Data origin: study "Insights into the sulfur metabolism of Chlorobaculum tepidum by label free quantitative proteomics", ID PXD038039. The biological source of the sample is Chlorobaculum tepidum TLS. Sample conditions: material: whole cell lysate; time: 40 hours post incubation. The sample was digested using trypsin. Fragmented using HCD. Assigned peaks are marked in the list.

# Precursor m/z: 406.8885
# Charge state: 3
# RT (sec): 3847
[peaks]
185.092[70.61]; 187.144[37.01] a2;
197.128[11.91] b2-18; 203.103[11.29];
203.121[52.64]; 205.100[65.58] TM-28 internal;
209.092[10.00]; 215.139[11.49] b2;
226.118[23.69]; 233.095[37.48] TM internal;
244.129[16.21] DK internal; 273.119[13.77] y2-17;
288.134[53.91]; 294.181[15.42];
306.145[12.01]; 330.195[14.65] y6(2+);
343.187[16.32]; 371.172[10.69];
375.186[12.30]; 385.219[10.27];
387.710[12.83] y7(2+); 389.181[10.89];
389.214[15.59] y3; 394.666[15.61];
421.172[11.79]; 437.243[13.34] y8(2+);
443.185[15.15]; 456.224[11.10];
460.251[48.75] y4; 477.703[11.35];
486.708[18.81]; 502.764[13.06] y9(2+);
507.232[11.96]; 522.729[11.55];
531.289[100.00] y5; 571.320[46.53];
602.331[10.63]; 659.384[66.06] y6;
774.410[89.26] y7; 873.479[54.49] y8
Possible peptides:
- ITMVDKAAVDR - confident, 99%
PTMs: none | Elemental formula: C51H91N15O17S | Intensity explained: 57% | Cleavages seen: 7 of 10 | Organism: Chlorobaculum tepidum